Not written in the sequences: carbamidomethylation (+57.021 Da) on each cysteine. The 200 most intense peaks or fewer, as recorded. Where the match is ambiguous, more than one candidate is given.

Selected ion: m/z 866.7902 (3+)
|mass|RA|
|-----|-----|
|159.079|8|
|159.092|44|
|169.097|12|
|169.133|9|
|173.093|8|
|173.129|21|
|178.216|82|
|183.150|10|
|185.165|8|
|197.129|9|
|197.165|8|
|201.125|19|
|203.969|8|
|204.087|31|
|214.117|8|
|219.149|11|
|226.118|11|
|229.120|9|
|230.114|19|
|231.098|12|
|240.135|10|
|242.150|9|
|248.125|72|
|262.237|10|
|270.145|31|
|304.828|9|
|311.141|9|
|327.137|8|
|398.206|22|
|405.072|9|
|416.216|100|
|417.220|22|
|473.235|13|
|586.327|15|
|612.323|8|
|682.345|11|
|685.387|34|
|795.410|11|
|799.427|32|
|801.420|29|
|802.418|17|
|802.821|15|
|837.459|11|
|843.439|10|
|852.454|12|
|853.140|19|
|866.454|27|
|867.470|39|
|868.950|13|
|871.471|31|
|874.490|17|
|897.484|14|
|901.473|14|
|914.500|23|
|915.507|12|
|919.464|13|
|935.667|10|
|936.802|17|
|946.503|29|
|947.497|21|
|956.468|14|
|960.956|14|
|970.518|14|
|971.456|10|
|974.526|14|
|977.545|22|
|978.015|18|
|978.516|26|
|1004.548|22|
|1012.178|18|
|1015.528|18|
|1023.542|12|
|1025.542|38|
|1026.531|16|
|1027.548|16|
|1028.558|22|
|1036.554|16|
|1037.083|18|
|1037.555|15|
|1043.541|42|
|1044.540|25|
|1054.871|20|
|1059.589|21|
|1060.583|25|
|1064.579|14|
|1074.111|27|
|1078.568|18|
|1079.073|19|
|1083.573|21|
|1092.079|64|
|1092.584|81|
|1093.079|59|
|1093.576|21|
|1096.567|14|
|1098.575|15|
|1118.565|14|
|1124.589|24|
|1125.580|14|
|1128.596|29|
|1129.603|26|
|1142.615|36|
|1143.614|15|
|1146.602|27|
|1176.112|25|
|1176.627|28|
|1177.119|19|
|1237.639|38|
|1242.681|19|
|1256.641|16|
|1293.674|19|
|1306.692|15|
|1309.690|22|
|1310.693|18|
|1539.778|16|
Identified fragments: 248.125 = y2, 416.216 = y4, 801.420 = y7, 914.500 = y8, 1043.541 = y9, 1142.615 = y10, 1539.778 = y13, 473.235 = b5, 586.327 = b6, 685.387 = b7, 799.427 = b8, 946.503 = b9, 1059.589 = b10, 1146.602 = b11, 1309.690 = b12, 1092.079 = b19^2+, 1176.112 = b21^2+, 230.114 = y2-H2O, 231.098 = y2-NH3, 398.206 = y4-H2O, 897.484 = y8-NH3, 1025.542 = y9-H2O, 1026.531 = y9-NH3, 1124.589 = y10-H2O, 240.135 = b3-NH3, 1128.596 = b11-H2O, 1083.573 = b19-NH3^2+, 169.097 = int(PA), 173.093 = int(AT), 173.129 = int(LS-CO), 201.125 = int(LS), 214.117 = int(VN), 226.118 = int(QP), 229.120 = int(DL), 270.145 = int(PAT), 311.141 = int(YF), 417.220 = y4 isotope, 802.418 = y7 isotope, 915.507 = y8 isotope, 1044.540 = y9 isotope, 1092.584 = b19^2+ isotope, 1093.079 = b19^2+ 2nd isotope, 1093.576 = b19^2+ 3rd isotope, 1129.603 = b11-H2O isotope, 1143.614 = y10 isotope, 1310.693 = b12 isotope
Suggested sequence: KAGTDLVNFLSYFVELRTQPATQ
Chance of being right: 99%
Formula: C118H184N30O36; Theoretical neutral mass: 2597.3490 Da; Intensity explained: 51%; Backbone bonds with an ion: 14 of 22; Order taken from the database: K1-D5, R17-Q19, P20-A21, T22-Q23

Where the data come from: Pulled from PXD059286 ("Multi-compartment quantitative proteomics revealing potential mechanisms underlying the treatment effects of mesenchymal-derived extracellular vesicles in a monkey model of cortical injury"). The sample was taken from Macaca mulatta. Sample details: material: depleted plasma; health: cortical injury of primary motor cortex; time: 14 days after injury (before second infusion). The digest was prepared with trypsin. These are HCD spectra acquired on Orbitrap Fusion Lumos.